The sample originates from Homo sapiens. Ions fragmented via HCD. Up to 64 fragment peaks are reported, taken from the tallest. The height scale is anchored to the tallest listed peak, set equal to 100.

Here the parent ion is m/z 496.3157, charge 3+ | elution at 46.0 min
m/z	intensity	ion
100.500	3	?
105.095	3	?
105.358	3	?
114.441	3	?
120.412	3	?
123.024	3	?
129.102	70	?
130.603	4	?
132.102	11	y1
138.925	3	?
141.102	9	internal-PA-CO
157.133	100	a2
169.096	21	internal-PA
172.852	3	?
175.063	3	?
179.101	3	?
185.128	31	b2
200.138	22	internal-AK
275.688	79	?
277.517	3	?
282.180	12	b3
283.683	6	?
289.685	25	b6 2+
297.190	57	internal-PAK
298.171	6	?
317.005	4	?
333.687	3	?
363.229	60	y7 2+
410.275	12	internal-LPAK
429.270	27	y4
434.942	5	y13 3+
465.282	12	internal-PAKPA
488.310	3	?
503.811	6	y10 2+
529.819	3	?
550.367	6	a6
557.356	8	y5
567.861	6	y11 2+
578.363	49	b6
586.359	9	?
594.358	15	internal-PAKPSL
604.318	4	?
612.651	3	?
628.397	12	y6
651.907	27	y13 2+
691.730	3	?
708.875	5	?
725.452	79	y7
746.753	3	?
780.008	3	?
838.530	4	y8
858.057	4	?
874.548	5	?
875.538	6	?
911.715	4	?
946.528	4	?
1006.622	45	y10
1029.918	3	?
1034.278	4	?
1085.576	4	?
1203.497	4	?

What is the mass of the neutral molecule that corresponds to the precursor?
1485.925 Da. Working: subtract the proton mass 1.00728 from the m/z, then multiply by 3.

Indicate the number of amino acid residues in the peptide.
Peptide length = 15 residues.

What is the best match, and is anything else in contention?
ALPAKPALPAKPSLL, 99%